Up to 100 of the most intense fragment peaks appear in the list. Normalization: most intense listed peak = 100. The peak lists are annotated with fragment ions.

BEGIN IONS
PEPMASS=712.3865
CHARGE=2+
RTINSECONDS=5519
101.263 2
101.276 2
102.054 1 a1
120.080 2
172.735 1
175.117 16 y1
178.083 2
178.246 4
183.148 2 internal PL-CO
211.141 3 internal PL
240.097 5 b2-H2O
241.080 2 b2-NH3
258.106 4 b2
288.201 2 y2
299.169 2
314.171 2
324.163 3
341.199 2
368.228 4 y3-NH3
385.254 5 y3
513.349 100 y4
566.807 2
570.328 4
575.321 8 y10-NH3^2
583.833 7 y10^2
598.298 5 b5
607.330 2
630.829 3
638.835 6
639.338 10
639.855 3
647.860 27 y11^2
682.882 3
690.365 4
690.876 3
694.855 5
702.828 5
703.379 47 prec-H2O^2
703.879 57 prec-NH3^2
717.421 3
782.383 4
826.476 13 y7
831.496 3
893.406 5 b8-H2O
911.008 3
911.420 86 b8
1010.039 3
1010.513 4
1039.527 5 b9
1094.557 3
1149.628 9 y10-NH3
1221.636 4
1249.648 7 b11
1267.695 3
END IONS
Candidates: {"EQPSRPTDKPLR": 0.99}
Chemical formula: C60H102N20O20; Calculated monoisotopic mass: 1422.7579 Da; Share of listed intensity explained: 80%; Peptide ends: one end was not made by the enzyme

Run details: Recorded for this sample: organism: Saccharomyces cerevisiae. The peptides result from digestion with trypsin. How were the ions fragmented? By HCD.